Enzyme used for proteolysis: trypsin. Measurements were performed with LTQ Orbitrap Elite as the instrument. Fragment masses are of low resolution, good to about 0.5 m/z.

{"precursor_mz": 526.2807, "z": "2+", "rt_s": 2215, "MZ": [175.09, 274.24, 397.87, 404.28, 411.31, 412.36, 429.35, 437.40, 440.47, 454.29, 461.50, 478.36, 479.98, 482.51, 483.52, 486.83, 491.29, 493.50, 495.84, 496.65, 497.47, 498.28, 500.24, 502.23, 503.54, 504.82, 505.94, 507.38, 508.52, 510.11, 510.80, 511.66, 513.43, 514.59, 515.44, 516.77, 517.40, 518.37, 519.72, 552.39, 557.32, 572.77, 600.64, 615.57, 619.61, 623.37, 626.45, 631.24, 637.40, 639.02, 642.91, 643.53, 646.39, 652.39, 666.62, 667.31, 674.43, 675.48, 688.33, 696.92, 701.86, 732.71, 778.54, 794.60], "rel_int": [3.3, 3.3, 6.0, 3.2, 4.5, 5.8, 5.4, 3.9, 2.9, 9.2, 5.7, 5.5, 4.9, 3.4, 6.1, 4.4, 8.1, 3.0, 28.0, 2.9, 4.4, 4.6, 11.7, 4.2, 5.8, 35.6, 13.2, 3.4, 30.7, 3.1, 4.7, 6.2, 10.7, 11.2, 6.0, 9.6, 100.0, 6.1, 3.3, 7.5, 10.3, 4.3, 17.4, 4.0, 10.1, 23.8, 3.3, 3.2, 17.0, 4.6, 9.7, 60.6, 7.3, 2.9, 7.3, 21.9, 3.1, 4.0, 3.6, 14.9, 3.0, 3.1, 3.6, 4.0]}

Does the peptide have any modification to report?
Yes. Modification entry: carbamylation on K4.

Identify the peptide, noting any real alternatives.
1. GSLK[Carbamyl]ADYVR (90%)

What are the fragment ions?
y1 175.09, y2 274.24, b4-H2O 411.31, b4-NH3 412.36, b4 429.35, y3 437.40, y7 2+ 454.29, b5 500.24, prec-H2O 2+ 517.40, y4 552.39, y5 623.37, b7 778.54, y6 794.60